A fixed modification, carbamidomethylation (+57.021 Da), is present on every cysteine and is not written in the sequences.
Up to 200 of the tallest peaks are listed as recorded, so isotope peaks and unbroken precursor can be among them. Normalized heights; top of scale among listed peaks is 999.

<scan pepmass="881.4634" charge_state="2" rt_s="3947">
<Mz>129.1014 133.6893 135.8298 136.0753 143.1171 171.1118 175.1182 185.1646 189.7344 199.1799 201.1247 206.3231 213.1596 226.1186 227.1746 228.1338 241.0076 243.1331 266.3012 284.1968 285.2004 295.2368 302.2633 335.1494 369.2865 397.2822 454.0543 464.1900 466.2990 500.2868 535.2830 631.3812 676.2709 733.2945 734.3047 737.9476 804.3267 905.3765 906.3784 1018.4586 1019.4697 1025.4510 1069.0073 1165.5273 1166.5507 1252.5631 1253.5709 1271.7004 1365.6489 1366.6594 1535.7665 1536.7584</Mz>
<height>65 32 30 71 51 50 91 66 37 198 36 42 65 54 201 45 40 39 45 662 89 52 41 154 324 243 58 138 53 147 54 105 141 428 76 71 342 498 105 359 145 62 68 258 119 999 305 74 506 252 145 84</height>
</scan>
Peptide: LLGLISFLTAGPDECR
Reliability: 99%
Elemental formula: C78H128N20O24S
Theoretical neutral mass: 1760.9131 Da
Explained intensity: 82%
Cleavages seen: 13 of 15
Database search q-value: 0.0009
Fragment ions: {"143.1171": "internal LG-CO", "171.1118": "internal LG", "175.1182": "y1", "199.1799": "a2", "201.1247": "internal IS", "226.1186": "internal AGP", "227.1746": "b2", "284.1968": "b3", "285.2004": "b3 isotope", "335.1494": "y2", "369.2865": "a4", "397.2822": "b4", "464.1900": "y3", "676.2709": "y5", "733.2945": "y6", "734.3047": "y6 isotope", "804.3267": "y7", "905.3765": "y8", "906.3784": "y8 isotope", "1018.4586": "y9", "1019.4697": "y9 isotope", "1165.5273": "y10", "1252.5631": "y11", "1253.5709": "y11 isotope", "1365.6489": "y12", "1366.6594": "y12 isotope", "1535.7665": "y14", "1536.7584": "y14 isotope"}

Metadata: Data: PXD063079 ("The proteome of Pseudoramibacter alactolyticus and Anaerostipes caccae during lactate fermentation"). The study's record names Anaerostipes caccae and Pseudoramibacter alactolyticus. Recorded for this sample: material: cells; time: mid-exponential phase. The protein sample was treated with trypsin for digestion. Instrument used: Q Exactive. Fragmentation used: HCD.